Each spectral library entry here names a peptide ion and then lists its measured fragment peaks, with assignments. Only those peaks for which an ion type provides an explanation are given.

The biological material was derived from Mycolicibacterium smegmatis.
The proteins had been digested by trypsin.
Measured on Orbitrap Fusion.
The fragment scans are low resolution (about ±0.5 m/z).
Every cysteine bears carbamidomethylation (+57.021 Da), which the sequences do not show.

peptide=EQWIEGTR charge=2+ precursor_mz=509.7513
```
462.27,"100.0" <y4>
159.11,"94.0" <imm. W>
575.35,"71.9" <y5>
761.41,"66.5" <y6>
333.24,"55.8" <y3>
175.13,"34.9" <y1>
240.14,"31.7" <b2-H2O>
762.45,"23.7" <y6 M+1>
258.14,"22.2" <b2>
426.20,"21.3" <b3-H2O>
444.19,"19.6" <b3>
872.50,"11.5" <y7-NH3>
158.14,"10.6" <y1-NH3>
230.17,"10.3" <a2>
576.34,"9.5" <y5 M+1>
```
Conf.: 99%

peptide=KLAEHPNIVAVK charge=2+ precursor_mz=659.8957
```
129.10,"100.0" <y1-H2O>
147.15,"91.6" <y1>
740.46,"81.0" <y7>
395.89,"64.9" <b7(2+)>
501.97,"56.9" <b9(2+)>
317.20,"55.0" <y3>
579.31,"48.5" <b5>
537.40,"43.6" <b10(2+)>
595.85,"43.3" <y11(2+)>
452.46,"39.9" <b8(2+)>
1073.65,"38.5" <b10>
539.50,"34.5" <y10(2+)>
246.16,"33.5" <y2>
877.56,"27.3" <y8>
551.33,"26.0" <a5>
1172.74,"23.4" <b11>
741.38,"23.1" <y7 M+1>
1077.68,"21.9" <y10>
903.58,"18.0" <b8>
1002.60,"17.9" <b9>
1074.65,"16.2" <b10 M+1>
1078.52,"15.1" <y10 M+1>
370.99,"13.9" <y7(2+)>
414.30,"13.6" <a4>
1173.82,"12.5" <b11 M+1>
561.27,"9.2" <b5-H2O>
878.64,"9.0" <y8 M+1>
225.18,"8.6" <b2-NH3>
```
Conf.: 99%

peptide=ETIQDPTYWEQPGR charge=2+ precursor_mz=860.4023
```
1133.61,"100.0" <y9>
329.15,"49.7" <y3>
772.47,"39.3" <y6>
175.10,"38.5" <y1>
326.23,"32.4" <b3-H2O>
457.38,"31.6" <y4>
213.16,"31.3" <b2-H2O>
1248.69,"28.5" <y10>
586.43,"22.1" <y5>
935.47,"21.9" <y7>
215.16,"16.3" <y2-NH3>
231.13,"14.8" <b2>
159.12,"14.7" <imm. W>
203.05,"11.8" <a2>
```
Conf.: 99%

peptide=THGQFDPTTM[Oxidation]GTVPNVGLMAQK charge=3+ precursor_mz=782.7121
```
957.56,"100.0" <y9>
958.57,"76.3" <y9 M+1>
686.31,"63.2" <b6>
479.43,"37.8" <y9(2+)>
239.15,"36.0" <b2>
647.34,"23.1" <y6>
590.37,"21.0" <y5>
477.29,"18.0" <y4>
258.21,"17.0" <y2-NH3>
424.25,"15.0" <b4>
346.18,"14.8" <y3>
866.41,"14.1" <b8-H2O>
746.40,"13.3" <y7>
967.52,"11.9" <b9-H2O>
940.50,"11.4" <y9-NH3>
```
Conf.: 99%